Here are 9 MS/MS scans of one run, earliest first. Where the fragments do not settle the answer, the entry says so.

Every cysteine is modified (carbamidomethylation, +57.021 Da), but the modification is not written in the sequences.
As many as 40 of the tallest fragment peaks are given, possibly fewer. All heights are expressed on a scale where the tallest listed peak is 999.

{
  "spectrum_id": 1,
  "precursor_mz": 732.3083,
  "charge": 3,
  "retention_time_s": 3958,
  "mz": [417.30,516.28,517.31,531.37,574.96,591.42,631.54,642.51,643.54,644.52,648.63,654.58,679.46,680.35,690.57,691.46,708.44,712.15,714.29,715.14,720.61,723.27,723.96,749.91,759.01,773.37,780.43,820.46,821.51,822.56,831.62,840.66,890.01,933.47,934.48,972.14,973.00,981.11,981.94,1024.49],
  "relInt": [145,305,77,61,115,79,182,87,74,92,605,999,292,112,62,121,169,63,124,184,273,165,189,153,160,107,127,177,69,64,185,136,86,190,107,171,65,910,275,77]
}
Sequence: none found
Neutral mass: 2193.903 Da

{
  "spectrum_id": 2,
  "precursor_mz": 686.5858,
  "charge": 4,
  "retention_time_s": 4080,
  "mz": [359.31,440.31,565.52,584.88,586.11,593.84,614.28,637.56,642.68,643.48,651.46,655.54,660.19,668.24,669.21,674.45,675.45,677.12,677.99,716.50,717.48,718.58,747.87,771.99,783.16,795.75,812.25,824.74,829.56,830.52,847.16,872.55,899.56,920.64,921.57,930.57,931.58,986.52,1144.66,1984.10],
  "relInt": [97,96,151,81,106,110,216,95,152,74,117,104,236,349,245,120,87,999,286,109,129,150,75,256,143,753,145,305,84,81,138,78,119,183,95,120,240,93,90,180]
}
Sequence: RGRPVVGCCIEPIQAEGGDNFASPR with an M+1 precursor
Chance of being right: 0.85
Calculated mass: 2741.3126 Da | Cleavages seen: 8 of 24 | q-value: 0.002 | Neutral mass: 2742.314 Da (M+1 peak) | Order taken from the database: R1-E11, P12-I13, G17-F21, P24-R25
Annotation: {"795.75": "b22+++", "824.74": "b23+++", "771.99": "b21+++", "920.64": "y9", "642.68": "b11++", "565.52": "b15+++", "812.25": "b14++", "674.45": "y6-NH3", "359.31": "y3", "921.57": "y9 isotope", "747.87": "b13++"}

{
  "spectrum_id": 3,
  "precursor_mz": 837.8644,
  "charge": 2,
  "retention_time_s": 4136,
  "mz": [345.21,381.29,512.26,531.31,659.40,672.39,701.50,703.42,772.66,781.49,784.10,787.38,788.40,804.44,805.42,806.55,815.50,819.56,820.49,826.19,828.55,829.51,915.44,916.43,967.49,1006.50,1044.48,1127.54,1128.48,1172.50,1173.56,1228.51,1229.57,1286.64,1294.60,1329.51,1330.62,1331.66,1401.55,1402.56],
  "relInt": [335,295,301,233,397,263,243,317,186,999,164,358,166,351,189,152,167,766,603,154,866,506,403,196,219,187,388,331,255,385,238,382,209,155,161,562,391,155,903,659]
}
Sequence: LCN(+0.98)NQEQQFMYAK
Chance of being right: 0.70
Other possibilities: LCNN(+0.98)QEQQFMYAK (0.20); LCNNQ(+0.98)EQQFMYAK (0.05)
The site of the modification is ambiguous.
Neutral mass: 1673.714 Da
Annotation under the best match: {"781.49": "y12++", "1401.55": "y11", "828.55": "precursor-H2O++", "1402.56": "y11 isotope", "915.44": "y7", "659.40": "y5", "1044.48": "y8", "1172.50": "y9", "787.38": "y6", "512.26": "y4", "381.29": "y3", "701.50": "y11++", "1173.56": "y9 isotope", "916.43": "y7 isotope", "788.40": "y6 isotope", "1294.60": "b10", "1286.64": "y10"}

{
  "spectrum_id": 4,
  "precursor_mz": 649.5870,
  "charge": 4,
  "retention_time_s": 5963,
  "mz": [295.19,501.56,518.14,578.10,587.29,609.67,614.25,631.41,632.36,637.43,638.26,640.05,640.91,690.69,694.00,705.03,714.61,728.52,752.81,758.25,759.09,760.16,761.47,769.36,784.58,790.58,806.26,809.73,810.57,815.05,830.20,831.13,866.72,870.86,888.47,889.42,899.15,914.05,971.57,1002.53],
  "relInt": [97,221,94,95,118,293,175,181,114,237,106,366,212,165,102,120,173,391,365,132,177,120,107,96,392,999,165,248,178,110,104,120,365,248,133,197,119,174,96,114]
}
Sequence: LLLDAGADPTLENVN(+0.98)GHKPIDYTK
Chance of being right: 0.85
Other possibilities: LLLDAGADPTLEN(+0.98)VNGHKPIDYTK (0.05)
The site of the modification is ambiguous.
Calculated mass: 2594.3228 Da | Cleavages seen: 11 of 23 | Neutral mass: 2594.319 Da | Order taken from the database: A5-A7, P9-T10, N13-V14, N15-G16, K18-K24
Annotation under the best match: {"790.58": "y22+++", "752.81": "y21+++", "866.72": "b17++", "501.56": "y8++", "914.05": "y16++", "714.61": "y20+++", "758.25": "y13++", "587.29": "y10++", "815.05": "y14++", "694.00": "y12++", "971.57": "y17++", "769.36": "b8 or b15++"}

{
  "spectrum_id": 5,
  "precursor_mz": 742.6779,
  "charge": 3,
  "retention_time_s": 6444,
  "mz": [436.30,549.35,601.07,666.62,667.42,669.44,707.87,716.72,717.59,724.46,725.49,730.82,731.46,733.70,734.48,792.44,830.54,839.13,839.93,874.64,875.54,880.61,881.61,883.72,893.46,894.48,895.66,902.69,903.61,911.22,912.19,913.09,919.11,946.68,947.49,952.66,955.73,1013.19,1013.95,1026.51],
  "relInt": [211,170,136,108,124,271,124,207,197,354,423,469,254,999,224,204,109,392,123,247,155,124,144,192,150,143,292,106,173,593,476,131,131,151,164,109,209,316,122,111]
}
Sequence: AMLSGPGQFAEN(+0.98)ETNEINFR
Chance of being right: 0.65
Other possibilities: AMLSGPGQ(+0.98)FAENETNEINFR (0.10)
The site of the modification is ambiguous.
Neutral mass: 2225.012 Da
Annotation under the best match: {"839.13": "b16++", "724.46": "b8-H2O", "669.44": "y11++", "436.30": "y3", "792.44": "y6", "549.35": "y4", "893.46": "y7", "667.42": "b13++", "1026.51": "b19++", "830.54": "b16-H2O++"}

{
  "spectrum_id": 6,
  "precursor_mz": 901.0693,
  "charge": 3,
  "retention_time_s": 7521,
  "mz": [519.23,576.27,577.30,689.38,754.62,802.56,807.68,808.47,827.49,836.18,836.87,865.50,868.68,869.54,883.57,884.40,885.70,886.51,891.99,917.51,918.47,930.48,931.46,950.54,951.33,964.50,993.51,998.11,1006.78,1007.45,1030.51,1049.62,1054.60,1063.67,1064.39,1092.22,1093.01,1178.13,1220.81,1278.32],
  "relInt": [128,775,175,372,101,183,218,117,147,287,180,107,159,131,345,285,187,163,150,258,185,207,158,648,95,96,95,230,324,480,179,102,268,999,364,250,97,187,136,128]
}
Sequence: TCTGEDAEKEEEEYLDILGN(+0.98)GSLK
Chance of being right: 0.80
Neutral mass: 2700.186 Da
Annotation: {"1063.67": "b18++", "576.27": "y6", "950.54": "b16++", "689.38": "y7", "1006.78": "b17++", "1054.60": "b18-H2O++", "917.51": "y9", "1092.22": "b19++", "998.11": "b17-H2O++", "1178.13": "b21++", "918.47": "y9 isotope", "802.56": "y8", "1030.51": "y10", "577.30": "y6 isotope", "827.49": "b14-H2O++", "1220.81": "y22++", "519.23": "y5", "1278.32": "b23++"}

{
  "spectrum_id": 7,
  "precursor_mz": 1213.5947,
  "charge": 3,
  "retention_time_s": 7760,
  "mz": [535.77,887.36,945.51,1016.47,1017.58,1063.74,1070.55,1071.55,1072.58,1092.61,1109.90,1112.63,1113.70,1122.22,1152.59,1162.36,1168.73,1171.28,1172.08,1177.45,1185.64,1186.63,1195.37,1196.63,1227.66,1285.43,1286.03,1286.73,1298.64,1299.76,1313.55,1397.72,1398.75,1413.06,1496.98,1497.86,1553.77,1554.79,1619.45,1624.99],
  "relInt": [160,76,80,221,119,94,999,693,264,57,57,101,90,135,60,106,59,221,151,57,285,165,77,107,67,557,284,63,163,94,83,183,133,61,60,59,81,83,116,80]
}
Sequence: SVQATGSKGEAPLWNEEDGWVVLDPPSDTAVVER
Chance of being right: 0.90
Calculated mass: 3637.7536 Da | Cleavages seen: 7 of 33 | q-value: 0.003 | Neutral mass: 3637.762 Da | Order taken from the database: S1-E10, P12-W20, P25-R34
Annotation: {"1070.55": "y10", "1071.55": "y10 isotope", "1285.43": "b24++", "1185.64": "y11", "1171.28": "b22++", "1016.47": "b11", "1397.72": "y13", "1186.63": "y11 isotope", "1298.64": "y12", "535.77": "y10++", "1398.75": "y13 isotope", "1017.58": "b11 isotope", "1112.63": "b21-H2O++", "1299.76": "y12 isotope", "945.51": "b10", "1227.66": "b23++", "1496.98": "y14", "1497.86": "y14 isotope"}

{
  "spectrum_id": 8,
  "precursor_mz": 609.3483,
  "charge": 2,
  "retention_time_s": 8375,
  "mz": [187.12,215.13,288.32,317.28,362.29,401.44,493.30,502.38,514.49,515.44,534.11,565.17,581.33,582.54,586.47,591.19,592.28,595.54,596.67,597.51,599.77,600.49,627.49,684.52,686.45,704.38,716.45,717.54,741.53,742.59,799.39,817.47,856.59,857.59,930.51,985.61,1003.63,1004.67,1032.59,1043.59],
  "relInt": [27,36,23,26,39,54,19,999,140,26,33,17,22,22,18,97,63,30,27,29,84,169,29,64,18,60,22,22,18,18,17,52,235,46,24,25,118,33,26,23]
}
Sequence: DVFN(+0.98)GGIILLR
Chance of being right: 0.98
Calculated mass: 1216.6816 Da | Cleavages seen: 9 of 10 | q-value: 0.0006 | Neutral mass: 1216.682 Da | Order taken from the database: D1-V2
Annotation: {"502.38": "y9++", "856.59": "y8", "600.49": "precursor-H2O++", "514.49": "y4", "1003.63": "y9", "591.19": "b6", "684.52": "y6", "704.38": "b7", "401.44": "y3", "817.47": "b8", "857.59": "y8 isotope", "362.29": "b3", "215.13": "b2", "1004.67": "y9 isotope", "627.49": "y5", "187.12": "a2", "515.44": "y4 isotope", "985.61": "y9-H2O", "930.51": "b9", "288.32": "y2", "1043.59": "b10", "686.45": "b7-H2O", "741.53": "y7", "799.39": "b8-H2O"}

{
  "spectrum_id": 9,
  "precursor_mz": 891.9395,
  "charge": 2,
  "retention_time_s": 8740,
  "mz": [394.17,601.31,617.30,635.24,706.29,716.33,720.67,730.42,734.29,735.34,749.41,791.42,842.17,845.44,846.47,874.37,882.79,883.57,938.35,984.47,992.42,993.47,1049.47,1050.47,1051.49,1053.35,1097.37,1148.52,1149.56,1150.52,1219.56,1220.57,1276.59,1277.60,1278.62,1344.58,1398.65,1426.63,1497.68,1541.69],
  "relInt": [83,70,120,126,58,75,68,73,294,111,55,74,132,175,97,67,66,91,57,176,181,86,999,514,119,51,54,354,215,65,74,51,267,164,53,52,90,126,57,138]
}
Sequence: no confident match
Neutral mass: 1781.864 Da

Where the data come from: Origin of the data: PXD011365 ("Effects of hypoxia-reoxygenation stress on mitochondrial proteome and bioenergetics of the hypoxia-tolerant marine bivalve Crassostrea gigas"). In terms of species, the sample is from Magallana gigas. Conditions of this sample: material: gill mitochondria; extract: phosphoprotein-enriched mitochondrial proteins. The protease here was trypsin. Fragmented by CID. Expect fragment mass errors of up to 0.5 m/z.